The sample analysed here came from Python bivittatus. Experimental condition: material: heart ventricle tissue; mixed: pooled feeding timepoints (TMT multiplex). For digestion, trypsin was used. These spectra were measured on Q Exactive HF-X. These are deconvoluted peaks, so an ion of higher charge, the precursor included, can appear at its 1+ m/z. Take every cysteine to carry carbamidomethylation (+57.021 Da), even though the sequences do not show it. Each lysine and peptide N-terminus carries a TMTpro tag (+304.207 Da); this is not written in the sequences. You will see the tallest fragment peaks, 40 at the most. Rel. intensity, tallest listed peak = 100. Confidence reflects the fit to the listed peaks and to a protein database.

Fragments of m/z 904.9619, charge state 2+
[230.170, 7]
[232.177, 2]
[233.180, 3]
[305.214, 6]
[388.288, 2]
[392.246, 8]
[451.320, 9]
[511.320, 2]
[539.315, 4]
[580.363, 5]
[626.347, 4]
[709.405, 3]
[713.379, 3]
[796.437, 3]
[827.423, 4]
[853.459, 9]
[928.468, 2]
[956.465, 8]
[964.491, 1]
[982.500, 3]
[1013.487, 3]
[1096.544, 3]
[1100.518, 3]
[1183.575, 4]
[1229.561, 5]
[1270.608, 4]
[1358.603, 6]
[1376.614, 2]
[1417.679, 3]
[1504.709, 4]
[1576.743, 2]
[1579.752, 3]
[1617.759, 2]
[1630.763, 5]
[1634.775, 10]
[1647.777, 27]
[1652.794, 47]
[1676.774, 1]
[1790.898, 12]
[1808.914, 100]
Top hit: SFSSNEGSEEK 0.99
Explained intensity: 61%
Protein match: F-actin-monooxygenase MICAL3 isoform X1 (LOC103064154, A0A9F2WFA3)
Organism: Python bivittatus
Measured neutral mass: 1807.909 Da
Order not fixed by the main ion series: none
Annotation: y1 +K at 451.320; y2 +E at 580.363; y3 +E at 709.405; y4 +S at 796.437; y5 +G at 853.459; y6 +E at 982.500; y7 +N at 1096.544; y8 +S at 1183.575; y9 +S at 1270.608; y10 +F at 1417.679; b1 +S at 392.246; b2 +F at 539.315; b3 +S at 626.347; b4 +S at 713.379; b5 +N at 827.423; b6 +E at 956.465; b7 +G at 1013.487; b8 +S at 1100.518; b9 +E at 1229.561; b10 +E at 1358.603; y6-H2O at 964.491; a2 at 511.320; a6 at 928.468; parent at 1808.914; tag ion at 305.214